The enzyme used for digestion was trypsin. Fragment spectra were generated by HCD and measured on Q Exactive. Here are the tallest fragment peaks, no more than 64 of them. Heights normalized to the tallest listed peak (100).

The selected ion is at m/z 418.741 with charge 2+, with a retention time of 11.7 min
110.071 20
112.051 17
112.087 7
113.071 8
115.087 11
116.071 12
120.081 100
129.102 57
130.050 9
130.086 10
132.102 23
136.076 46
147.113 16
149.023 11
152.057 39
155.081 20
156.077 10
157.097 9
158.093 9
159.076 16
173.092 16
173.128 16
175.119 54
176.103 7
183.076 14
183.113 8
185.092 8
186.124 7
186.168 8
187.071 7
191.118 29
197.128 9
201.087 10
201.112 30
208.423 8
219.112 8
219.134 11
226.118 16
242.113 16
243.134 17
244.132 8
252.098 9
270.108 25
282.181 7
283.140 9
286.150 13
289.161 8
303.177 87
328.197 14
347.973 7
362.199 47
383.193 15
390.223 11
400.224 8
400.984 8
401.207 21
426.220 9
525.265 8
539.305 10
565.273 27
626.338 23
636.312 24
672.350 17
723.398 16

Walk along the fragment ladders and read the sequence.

Precursor: m/z 418.741; charge: 2+; neutral mass: 835.467 Da.

Series: y; read from: C-terminus; start: water plus a proton (19.018):
y1 175.119: +156.101 = R
y2 289.161: +114.042 = N
y3 426.220: +137.059 = H
y4 539.305: +113.085 = L/I
y5 626.338: +87.033 = S
What is left from the last y ion to MH+: 210.14 = perhaps L/I + P (order unknown)

So far the sequence reads [gap 210.14]SLHNR, with masses in place of the unread parts. Mass does not tell L from I, so L stands for either.

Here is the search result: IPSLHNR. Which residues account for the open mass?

210.14 = IP (calculated 210.137)
Calculated mass 835.466 Da; observed 835.467 Da.

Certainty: 0.99
Peaks accounted for: 110.071 = imm H | 112.087 = imm R-NH3 | 158.093 = y1-NH3 | 175.119 = y1 | 289.161 = y2 | 362.199 = y6 2+ | 426.220 = y3 | 539.305 = y4 | 626.338 = y5